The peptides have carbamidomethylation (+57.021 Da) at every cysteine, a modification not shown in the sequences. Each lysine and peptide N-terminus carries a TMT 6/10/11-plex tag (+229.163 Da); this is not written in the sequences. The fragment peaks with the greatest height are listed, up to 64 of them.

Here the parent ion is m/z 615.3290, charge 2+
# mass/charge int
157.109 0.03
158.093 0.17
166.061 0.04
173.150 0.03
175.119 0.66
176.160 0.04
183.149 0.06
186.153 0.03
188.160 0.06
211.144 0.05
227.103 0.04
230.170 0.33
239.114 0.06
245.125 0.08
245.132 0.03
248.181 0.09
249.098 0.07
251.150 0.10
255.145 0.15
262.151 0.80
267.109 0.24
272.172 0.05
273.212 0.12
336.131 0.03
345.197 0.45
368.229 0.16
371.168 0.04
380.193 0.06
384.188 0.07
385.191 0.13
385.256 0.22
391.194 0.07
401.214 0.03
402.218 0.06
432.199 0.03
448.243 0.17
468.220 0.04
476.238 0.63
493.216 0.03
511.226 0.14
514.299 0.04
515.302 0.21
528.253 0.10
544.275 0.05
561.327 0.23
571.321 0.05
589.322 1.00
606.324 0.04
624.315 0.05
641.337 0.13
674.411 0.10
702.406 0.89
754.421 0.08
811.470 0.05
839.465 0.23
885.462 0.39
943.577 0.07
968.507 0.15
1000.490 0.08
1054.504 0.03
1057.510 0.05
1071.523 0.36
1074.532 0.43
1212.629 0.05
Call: DMIIHESR (prob. 0.99)
Modifications: only the fixed ones
Formula: C49[13C]4H89N14[15N]O16S
Calculated monoisotopic mass: 1228.6437 Da
Share of listed intensity explained: 71%
Cleavages seen: 7 of 7
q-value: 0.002
Precursor neutral mass: 1228.643 Da
Order not shown by the fragments: none
Fragment ions: y1 = 175.119; y2 = 262.151; y3 = 391.194; y4 = 528.253; y5 = 641.337; y6 = 754.421; y7 = 885.462; b1 = 345.197; b2 = 476.238; b3 = 589.322; b4 = 702.406; b5 = 839.465; b6 = 968.507; y1-18 = 157.109; y1-17 = 158.093; y2-17 = 245.125; y4-17 = 511.226; y5-17 = 624.315; a2 = 448.243; a3 = 561.327; a4 = 674.411; a5 = 811.470; precursor-18^2 = 606.324; internal-HE-28 = 239.114; internal-MI = 245.132; internal-HE-18 = 249.098; internal-IH = 251.150; internal-HE = 267.109; internal-IHE = 380.193; tag ion = 230.170

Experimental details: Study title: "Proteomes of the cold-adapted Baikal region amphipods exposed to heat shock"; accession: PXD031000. Recorded for this sample: organism: Eulimnogammarus cyaneus; material: whole body; mixed conditions: heat shock (24.6 °C, 24 h), control 6 °C before and after exposition, pooled reference. Proteolysis was carried out with trypsin. Instrument for these spectra: Q Exactive. The peak lists were processed by MaxQuant, which moves fragments of known charge to their 1+ m/z.